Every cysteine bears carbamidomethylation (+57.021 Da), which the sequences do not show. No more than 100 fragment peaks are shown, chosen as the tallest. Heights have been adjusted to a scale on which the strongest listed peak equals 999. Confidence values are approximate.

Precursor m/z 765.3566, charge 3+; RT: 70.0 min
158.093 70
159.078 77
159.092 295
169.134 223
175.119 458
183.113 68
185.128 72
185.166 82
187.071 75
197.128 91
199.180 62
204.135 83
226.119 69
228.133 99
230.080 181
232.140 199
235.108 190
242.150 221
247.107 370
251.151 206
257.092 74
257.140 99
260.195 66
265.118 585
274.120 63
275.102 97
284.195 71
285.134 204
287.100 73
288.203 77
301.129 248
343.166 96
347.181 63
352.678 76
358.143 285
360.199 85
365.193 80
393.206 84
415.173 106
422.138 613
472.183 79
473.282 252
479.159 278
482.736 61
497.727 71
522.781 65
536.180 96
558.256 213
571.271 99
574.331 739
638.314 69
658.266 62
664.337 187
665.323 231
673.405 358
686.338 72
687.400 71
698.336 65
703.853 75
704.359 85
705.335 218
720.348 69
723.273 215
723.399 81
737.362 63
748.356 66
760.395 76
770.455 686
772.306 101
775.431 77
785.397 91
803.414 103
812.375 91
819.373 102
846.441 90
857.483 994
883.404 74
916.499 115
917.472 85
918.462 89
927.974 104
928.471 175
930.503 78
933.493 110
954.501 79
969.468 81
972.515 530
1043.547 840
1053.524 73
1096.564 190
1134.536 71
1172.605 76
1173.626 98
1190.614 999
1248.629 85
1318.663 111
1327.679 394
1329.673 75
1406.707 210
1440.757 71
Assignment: EYM[+15.9949]GGWNLHFADSPVTINAR
Reliability: 0.90
Theoretical neutral mass: 2293.0586 Da | Bonds covered: 13 of 19 | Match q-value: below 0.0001 | Taxon: Dreissena polymorpha | Measured neutral mass: 2293.048 Da | Stretches of unproven order: E1-M3, G4-N7, N18-A19
Peak annotations: y1 = 175.119, y3 = 360.199, y4 = 473.282, y5 = 574.331, y6 = 673.405, y7 = 770.455, y8 = 857.483, y9 = 972.515, y10 = 1043.547, y11 = 1190.614, y12 = 1327.679, y12^2+ = 664.337, y13 = 1440.757, y17^2+ = 927.974, y1-NH3 = 158.093, y9-H2O = 954.501, y11-H2O = 1172.605, b2-H2O = 275.102, b3-H2O = 422.138, b4-H2O = 479.159, b5-H2O = 536.180, a2 = 265.118, int(AD-CO) = 159.078, int(PV-CO) = 169.134, int(AD) = 187.071, int(PV) = 197.128, int(NL) = 228.133, int(LH) = 251.151, int(HF-CO) = 257.140, int(HF) = 285.134, int(WN) = 301.129, int(NLH) = 365.193, int(GGWN) = 415.173, imm(W) = 159.092, y17^2+ iso1 = 928.471

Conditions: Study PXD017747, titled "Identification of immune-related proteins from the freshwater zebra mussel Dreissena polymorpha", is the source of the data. The specimen is from Dreissena polymorpha. The protease here was trypsin. Acquired on Q Exactive HF.